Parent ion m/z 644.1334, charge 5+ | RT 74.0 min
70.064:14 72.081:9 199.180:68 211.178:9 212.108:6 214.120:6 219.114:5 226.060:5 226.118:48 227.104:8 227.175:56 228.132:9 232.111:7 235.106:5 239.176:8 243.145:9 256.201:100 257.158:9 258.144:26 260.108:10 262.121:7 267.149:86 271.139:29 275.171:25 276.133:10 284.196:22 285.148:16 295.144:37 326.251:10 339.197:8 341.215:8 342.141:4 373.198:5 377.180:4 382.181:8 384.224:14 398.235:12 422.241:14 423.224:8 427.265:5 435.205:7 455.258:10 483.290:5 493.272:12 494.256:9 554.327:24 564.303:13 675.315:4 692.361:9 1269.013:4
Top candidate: [Carbamidomethyl]-LLGNVLVC[Carbamidomethyl]VLAHHFGHDFNPQVQAAFQK 0.30; alternatively another sequence or form 0.70
Assigned peaks: imm(P) at 70.064, imm(V) at 72.081, a2 at 256.201, y2-H2O at 257.158, y2-NH3 at 258.144, int. GNV at 271.139, y2 at 275.171, b2 at 284.196, b3 at 341.215, int. LGNV at 384.224, y3 at 422.241, a4 at 427.265, b4 at 455.258, y4 at 493.272, b5 at 554.327, y5 at 564.303, y6 at 692.361

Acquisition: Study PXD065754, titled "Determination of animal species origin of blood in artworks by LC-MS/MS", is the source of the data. Experimental condition: extract: tryptic peptide digest. The proteins had been digested by trypsin. Instrument: timsTOF HT.